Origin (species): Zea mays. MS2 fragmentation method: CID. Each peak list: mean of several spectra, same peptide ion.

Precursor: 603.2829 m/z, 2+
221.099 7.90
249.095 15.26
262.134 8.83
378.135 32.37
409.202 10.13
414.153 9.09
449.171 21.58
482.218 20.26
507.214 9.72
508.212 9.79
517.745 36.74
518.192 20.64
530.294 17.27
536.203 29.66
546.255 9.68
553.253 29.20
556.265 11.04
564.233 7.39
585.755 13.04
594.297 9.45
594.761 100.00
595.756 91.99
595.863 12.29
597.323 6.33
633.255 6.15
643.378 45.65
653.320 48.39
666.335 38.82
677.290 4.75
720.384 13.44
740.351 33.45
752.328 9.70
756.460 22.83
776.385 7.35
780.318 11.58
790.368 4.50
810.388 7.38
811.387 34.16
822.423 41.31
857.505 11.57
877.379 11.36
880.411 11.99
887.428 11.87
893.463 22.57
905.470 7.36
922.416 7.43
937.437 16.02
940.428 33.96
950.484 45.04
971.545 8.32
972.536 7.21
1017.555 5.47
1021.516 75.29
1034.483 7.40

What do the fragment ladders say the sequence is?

The precursor, m/z 603.2829 with charge state 2+, has neutral mass 1204.551 Da.

With water plus a proton (19.018) as the starting point, the y ladder from the C-terminus reads:
y2 262.134: +243.116 = a mass that would fit D + K, or G + W, or R + S
y3 409.202: +147.068 = F
y4 556.265: +147.063 = F
y5 653.320: +97.055 = P
y6 740.351: +87.031 = S
y7 811.387: +71.036 = A
y8 940.428: +129.041 = E
Gap from the last y ion to MH+: 265.13 = a mass that would fit H + Q

The steps fix <gap 265.13>EASPFF<gap 243.116>, where a mass stands for residues that they leave open.

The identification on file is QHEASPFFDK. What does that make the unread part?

QH accounts for the 265.13 gap (calc. 265.117).
DK accounts for the 243.116 gap (calc. 243.122).
The whole peptide comes to 1204.551 Da, against 1204.551 measured.

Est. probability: 0.99
Fragment ions: 262.134 (y_2) | 409.202 (y_3) | 556.265 (y_4) | 653.320 (y_5) | 740.351 (y_6) | 811.387 (y_7) | 940.428 (y_8) | 922.416 (y_8-H2O) | 249.095 (b_2-NH3) | 378.135 (b_3-NH3) | 449.171 (b_4-NH3) | 536.203 (b_5-NH3) | 633.255 (b_6-NH3) | 780.318 (b_7-NH3) | 594.761 (p-NH3(2+)) | 507.214 (int PFFD)